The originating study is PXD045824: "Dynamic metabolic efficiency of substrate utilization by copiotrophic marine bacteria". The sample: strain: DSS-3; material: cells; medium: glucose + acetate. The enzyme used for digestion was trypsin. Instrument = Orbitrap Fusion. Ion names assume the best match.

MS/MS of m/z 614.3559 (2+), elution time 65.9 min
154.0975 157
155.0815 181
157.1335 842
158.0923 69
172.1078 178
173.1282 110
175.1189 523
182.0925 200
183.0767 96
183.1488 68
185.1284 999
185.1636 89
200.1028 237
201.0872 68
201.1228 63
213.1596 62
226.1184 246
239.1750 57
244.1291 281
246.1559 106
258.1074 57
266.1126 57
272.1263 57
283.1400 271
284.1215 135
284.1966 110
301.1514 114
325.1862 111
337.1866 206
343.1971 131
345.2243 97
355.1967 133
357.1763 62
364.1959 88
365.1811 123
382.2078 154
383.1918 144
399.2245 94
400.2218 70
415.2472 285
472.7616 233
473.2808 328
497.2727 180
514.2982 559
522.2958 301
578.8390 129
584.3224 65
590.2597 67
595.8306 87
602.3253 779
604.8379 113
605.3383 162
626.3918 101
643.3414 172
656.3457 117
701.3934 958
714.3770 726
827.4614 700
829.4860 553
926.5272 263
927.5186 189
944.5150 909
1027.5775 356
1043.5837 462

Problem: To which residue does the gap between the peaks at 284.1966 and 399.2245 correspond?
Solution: Observed 115.0279, residue mass 115.0269, matched to aspartate (D).

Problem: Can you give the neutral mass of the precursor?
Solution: From (m/z − 1.00728) × 2 we get 1226.697 Da.

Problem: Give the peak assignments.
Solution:
a2 157.1335
y1-NH3 158.0923
y1 175.1189
b2 185.1284
int. LV-CO 185.1636
int. LV 213.1596
int. DK 244.1291
y2 246.1559
int. EQ 258.1074
b3 284.1966
int. VDK 343.1971
y3 345.2243
int. VEQ 357.1763
b4 399.2245
y7^2 415.2472
y8^2 472.7616
y4 473.2808
y9^2 522.2958
y10^2 578.8390
y5 602.3253
b6 626.3918
y6 701.3934
y7 829.4860
y8 944.5150
y9 1043.5837

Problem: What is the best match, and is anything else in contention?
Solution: ALVDKVEQVAR, probability 0.99
Another precursor seems to contribute: QATVIAEPLER, charge 2, m/z 613.84; its peaks: b2 200.1028, b3 301.1514, b4 400.2218, y4 514.2982, y5 643.3414, y6 714.3770, y7 827.4614, y8 926.5272, y9 1027.5775